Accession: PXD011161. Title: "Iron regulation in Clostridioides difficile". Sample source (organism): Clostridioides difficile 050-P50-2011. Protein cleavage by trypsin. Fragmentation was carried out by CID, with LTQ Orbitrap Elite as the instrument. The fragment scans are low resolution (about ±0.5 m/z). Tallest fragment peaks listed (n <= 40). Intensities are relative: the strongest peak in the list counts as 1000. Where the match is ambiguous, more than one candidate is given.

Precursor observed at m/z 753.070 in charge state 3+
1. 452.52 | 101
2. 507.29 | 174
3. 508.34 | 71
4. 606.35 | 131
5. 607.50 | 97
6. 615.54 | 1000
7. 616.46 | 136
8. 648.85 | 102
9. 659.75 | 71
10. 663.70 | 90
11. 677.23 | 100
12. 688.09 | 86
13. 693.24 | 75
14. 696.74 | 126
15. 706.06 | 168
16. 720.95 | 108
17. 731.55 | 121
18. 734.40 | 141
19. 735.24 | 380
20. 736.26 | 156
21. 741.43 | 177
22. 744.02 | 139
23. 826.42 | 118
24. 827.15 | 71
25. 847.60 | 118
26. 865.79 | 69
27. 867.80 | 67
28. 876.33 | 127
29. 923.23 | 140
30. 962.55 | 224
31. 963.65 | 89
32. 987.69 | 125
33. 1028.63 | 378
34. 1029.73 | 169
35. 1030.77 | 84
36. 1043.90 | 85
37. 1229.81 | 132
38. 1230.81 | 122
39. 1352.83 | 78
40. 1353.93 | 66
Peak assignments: y5 (507.29), y6 (606.35), y7 (734.40), y8 (847.60), y9 (962.55), y12 (1229.81), y12^2+ (615.54), b9 (1028.63), b12^2+ (648.85), b13^2+ (706.06), b15^2+ (826.42), b16^2+ (876.33), y5 isotope (508.34), y9 isotope (963.65), b9 isotope (1029.73), y12 isotope (1230.81)
Ranking:
#1 IKEIINSTEPGLDIQVGSTDK (confidence 0.90)
Chemical formula: C97H165N25O36 | Theoretical neutral mass: 2256.1849 Da | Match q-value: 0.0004 | Neutral mass: 2256.188 Da